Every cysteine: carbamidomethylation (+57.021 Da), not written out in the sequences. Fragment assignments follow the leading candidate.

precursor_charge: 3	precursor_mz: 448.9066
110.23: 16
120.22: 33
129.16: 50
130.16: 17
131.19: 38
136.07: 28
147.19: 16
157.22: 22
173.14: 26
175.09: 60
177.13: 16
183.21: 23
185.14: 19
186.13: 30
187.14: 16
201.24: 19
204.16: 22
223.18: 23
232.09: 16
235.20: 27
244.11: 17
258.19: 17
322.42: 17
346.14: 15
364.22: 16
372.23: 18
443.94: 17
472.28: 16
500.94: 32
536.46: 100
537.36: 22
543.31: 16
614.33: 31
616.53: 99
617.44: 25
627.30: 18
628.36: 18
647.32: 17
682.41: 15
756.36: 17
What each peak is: 175.09 y1, 258.19 y4 2+, 443.94 y7 2+, 500.94 y8 2+, 536.46 y9 2+, 616.53 y10 2+
Candidates, best first: {"LCANLEEAIRR": "99%"}
Source protein: Citrate lyase alpha chain (citF, P75726)
Residues the ladder does not order: L5-E7, A8-R10

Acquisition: Organism(s): Escherichia coli. Sample conditions: material: cell pellet; medium: Mueller-Hinton II broth; time: overnight culture. enzyme=trypsin. Instrument used: Orbitrap Fusion Lumos. Fragmentation used: HCD. Low-resolution MS/MS; allow 0.5 m/z on fragment masses.